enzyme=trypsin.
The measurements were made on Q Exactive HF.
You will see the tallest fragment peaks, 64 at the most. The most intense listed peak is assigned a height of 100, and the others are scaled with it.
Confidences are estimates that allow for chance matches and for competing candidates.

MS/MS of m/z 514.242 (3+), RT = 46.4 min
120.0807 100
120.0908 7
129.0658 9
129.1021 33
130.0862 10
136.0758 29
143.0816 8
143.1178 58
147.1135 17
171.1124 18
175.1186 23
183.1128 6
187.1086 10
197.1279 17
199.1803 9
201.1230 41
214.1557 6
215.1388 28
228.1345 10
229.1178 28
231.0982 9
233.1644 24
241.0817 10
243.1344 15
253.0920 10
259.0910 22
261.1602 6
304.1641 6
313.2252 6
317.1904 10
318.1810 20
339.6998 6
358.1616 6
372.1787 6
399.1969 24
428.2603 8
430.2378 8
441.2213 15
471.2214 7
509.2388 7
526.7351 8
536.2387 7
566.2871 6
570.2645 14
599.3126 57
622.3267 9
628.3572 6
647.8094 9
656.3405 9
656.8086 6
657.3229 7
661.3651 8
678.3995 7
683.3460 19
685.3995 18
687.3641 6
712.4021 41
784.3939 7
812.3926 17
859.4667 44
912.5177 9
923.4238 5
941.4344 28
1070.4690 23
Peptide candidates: {"VEELEEELEHER": 0.99}
Molecular formula: C64H101N17O27 | Matched intensity: 25% | Bond coverage: 10 of 11 | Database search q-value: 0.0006 | Observed mass: 1539.704 Da
Annotated peaks: {"y1": 175.12, "a2": 201.12, "b2": 229.12, "y2": 304.16, "b3": 358.16, "int EEL": 372.18, "y3": 441.22, "y7²⁺": 471.22, "int ELEH": 509.24, "y8-H2O²⁺": 526.74, "y4": 570.26, "y10-H2O²⁺": 647.81, "y10²⁺": 656.81, "y5": 683.35, "y6": 812.39, "y7-H2O": 923.42, "y7": 941.43, "y8": 1070.47}